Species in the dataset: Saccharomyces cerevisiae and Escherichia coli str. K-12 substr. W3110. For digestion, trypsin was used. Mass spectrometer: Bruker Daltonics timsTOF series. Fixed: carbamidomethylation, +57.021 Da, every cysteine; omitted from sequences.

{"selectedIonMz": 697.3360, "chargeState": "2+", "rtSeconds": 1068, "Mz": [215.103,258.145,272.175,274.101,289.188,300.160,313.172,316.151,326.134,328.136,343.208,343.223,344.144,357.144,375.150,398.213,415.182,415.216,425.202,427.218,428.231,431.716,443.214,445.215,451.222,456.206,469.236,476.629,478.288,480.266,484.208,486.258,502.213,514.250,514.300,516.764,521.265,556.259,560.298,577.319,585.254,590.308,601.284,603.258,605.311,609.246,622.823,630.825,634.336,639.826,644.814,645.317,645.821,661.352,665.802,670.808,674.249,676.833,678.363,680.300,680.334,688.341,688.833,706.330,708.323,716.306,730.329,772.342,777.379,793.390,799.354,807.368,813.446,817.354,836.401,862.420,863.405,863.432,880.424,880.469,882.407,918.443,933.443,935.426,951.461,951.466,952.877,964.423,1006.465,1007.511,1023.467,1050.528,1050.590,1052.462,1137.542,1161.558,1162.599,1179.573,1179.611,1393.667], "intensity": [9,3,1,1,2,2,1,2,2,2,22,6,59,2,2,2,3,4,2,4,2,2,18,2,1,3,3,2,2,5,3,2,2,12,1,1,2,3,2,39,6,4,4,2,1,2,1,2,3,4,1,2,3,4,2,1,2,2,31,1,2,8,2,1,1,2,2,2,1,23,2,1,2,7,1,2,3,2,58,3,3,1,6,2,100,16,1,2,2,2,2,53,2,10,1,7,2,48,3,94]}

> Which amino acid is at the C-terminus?
Arginine, R.

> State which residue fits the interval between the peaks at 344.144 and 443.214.
For a gap of 99.070, the match is valine (V), with residue mass 99.068.

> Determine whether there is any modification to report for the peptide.
Nope.

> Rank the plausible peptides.
1) DVEVASDTPHPAR [firm, 99%]

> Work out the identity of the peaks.
y3 +PAR 343.208, y4 +H 480.266, y5 +P 577.319, y6 +T 678.363, y7 +D 793.390, y8 +S 880.424, y9 +A 951.466, y10 +V 1050.528, y11 +E 1179.573, y12^2 +V 639.826, b2 +DV 215.103, b3 +E 344.144, b4 +V 443.214, b5 +A 514.250, b6 +S 601.284, b7 +D 716.306, b8 +T 817.354, y5-17 560.298, y8-18 862.420, y8-17 863.405, y8-18^2 431.716, y9-18 933.443, y10-18^2 516.764, y11-18 1161.558, y12-18^2 630.825, b3-18 326.134, b4-18 425.202, b8-18 799.354, a3 316.151, a4 415.216, a5 486.258, precursor-18^2 688.341, precursor-17^2 688.833, precursor 1393.667, VAS internal 258.145, ASD internal 274.101, ASDT internal 375.150

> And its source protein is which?
Beta-galactosidase (lacZ, Q8X685, Escherichia coli), residues 870 to 882.

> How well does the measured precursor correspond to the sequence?
We calculate m/z 697.3390, so the error is -4.2 ppm.